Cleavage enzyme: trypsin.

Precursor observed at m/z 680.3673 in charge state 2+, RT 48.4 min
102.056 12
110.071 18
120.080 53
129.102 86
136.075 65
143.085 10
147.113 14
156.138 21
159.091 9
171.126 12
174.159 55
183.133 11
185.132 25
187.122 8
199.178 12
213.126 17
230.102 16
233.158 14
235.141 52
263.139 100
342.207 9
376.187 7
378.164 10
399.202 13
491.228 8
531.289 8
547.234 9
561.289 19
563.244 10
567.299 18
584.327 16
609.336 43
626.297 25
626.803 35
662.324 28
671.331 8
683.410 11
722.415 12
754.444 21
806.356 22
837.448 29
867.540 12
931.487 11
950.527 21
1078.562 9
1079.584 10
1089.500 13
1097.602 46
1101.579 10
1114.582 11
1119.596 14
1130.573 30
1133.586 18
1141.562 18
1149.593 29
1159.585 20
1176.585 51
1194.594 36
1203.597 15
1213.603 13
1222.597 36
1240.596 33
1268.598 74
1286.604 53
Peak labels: 147.113 [y1+ +K] | 399.202 [y3+ +HD] | 609.336 [y5+ +PL] | 722.415 [y6+ +L] | 837.448 [y7+ +D] | 950.527 [y8+ +L] | 1097.602 [y9+ +F] | 263.139 [b2+ +YV] | 129.102 [y1-H2O+] | 1079.584 [y9-H2O+] | 235.141 [a2+] | 376.187 [int. FLD] | 110.071 [H immonium] | 120.080 [F immonium] | 136.075 [Y immonium]
Peptide: YVFLDLPLHDK
Estimated confidence: almost certain, 99%
Other candidates: none
Mods: none
Calculated monoisotopic mass: 1358.7234 Da
Matched intensity: 37%
Bond coverage: 7 of 10
Observed mass: 1358.720 Da